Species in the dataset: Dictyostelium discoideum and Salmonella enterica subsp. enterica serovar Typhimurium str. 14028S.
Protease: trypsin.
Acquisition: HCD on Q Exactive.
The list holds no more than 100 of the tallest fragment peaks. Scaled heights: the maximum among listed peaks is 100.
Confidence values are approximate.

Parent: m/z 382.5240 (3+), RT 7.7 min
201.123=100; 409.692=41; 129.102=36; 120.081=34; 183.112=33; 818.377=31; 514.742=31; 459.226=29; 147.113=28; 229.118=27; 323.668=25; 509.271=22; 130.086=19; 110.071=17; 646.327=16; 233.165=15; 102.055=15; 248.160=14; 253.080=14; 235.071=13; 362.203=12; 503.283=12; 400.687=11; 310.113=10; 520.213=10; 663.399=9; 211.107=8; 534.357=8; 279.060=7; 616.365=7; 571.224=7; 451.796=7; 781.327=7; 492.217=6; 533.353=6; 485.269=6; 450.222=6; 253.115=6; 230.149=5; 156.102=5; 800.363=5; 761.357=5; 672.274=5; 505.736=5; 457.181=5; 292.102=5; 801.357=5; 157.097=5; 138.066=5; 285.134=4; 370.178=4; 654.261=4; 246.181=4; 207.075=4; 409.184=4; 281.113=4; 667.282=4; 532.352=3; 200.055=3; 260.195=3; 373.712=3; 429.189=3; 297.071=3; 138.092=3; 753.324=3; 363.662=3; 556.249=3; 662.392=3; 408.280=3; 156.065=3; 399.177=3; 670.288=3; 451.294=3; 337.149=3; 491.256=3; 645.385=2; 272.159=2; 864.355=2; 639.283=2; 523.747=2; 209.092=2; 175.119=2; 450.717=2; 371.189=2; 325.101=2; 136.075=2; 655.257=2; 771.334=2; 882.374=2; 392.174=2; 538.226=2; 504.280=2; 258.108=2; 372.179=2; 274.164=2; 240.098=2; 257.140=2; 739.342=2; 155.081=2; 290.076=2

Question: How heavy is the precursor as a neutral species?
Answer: 1144.550 Da; that is (m/z − 1.00728) times 3.

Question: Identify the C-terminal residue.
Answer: The residue is lysine (K).

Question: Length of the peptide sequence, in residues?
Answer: It has 10 residues.

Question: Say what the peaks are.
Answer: 201.123 -> a2; 409.692 -> y7^2+; 129.102 -> y1-H2O; 120.081 -> immonium F; 818.377 -> y7; 514.742 -> y9-H2O^2+; 459.226 -> y8^2+; 147.113 -> y1; 229.118 -> b2; 323.668 -> y5^2+; 509.271 -> y4; 130.086 -> y1-NH3; 110.071 -> immonium H; 646.327 -> y5; 102.055 -> immonium E; 248.160 -> y2; 362.203 -> y3; 400.687 -> y7-H2O^2+; 310.113 -> internal GDH; 211.107 -> b2-H2O; 450.222 -> y8-H2O^2+; 230.149 -> y2-H2O; 800.363 -> y7-H2O; 761.357 -> y6; 457.181 -> internal GDHF; 801.357 -> y7-NH3; 157.097 -> internal VG; 285.134 -> internal HF; 409.184 -> internal VGDH; 399.177 -> internal HFN; 491.256 -> y4-H2O; 523.747 -> y9^2+; 450.717 -> y8-NH3^2+; 372.179 -> y6-H2O^2+; 257.140 -> internal HF-CO

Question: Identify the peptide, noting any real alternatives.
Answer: VEVGDHFNTK [0.99]

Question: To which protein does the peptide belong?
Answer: Dihydrolipoyl dehydrogenase, mitochondrial (lpd, Q54EW8, Dictyostelium discoideum), residues 317 to 326.